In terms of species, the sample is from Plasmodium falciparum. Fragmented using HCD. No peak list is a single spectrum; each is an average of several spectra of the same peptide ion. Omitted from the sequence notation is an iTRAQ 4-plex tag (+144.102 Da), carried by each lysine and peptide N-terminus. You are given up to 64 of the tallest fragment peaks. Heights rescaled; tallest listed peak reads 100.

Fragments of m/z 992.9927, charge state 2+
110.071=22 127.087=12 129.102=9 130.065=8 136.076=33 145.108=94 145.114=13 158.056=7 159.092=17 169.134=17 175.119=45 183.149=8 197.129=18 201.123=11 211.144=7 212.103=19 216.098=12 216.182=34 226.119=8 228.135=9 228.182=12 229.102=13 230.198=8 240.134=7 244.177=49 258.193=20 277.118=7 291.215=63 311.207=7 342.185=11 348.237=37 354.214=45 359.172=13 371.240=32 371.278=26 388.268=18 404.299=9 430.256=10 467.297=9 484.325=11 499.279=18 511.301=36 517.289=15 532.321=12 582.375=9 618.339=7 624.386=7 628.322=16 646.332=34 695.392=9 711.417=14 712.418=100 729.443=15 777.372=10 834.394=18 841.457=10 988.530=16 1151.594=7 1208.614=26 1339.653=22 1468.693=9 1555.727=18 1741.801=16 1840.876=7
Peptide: VWSEMGYFEPMLPVR
Certainty: high
Chemical formula: C90[13C]3H137N20[15N]O23S2
Order not fixed by the main ion series: P10-M11, P13-V14
Peak annotations:
110.071=22 [none] 127.087=12 [none] 129.102=9 [none] 130.065=8 [none] 136.076=33 [Y immonium] 145.108=94 [intact tag] 145.114=13 [none] 158.056=7 [none] 159.092=17 [W immonium] 169.134=17 [int(PV-CO)] 175.119=45 [y1] 183.149=8 [int(LP-CO)] 197.129=18 [int(PV)] 201.123=11 [none] 211.144=7 [int(LP)] 212.103=19 [none] 216.098=12 [none] 216.182=34 [a1] 226.119=8 [none] 228.135=9 [none] 228.182=12 [none] 229.102=13 [int(PM)] 230.198=8 [none] 240.134=7 [none] 244.177=49 [b1] 258.193=20 [none] 277.118=7 [int(FE)] 291.215=63 [none] 311.207=7 [none] 342.185=11 [int(PML)] 348.237=37 [none] 354.214=45 [y3-NH3] 359.172=13 [none] 371.240=32 [y3] 371.278=26 [none] 388.268=18 [none] 404.299=9 [none] 430.256=10 [b2] 467.297=9 [y4-NH3] 484.325=11 [y4] 499.279=18 [b3-H2O] 511.301=36 [none] 517.289=15 [b3] 532.321=12 [none] 582.375=9 [none] 618.339=7 [a4] 624.386=7 [none] 628.322=16 [b4-H2O] 646.332=34 [b4] 695.392=9 [y6-NH3] 711.417=14 [none] 712.418=100 [y6] 729.443=15 [none] 777.372=10 [b5] 834.394=18 [b6] 841.457=10 [y7] 988.530=16 [y8] 1151.594=7 [y9] 1208.614=26 [y10] 1339.653=22 [y11] 1468.693=9 [y12] 1555.727=18 [y13] 1741.801=16 [y14] 1840.876=7 [none]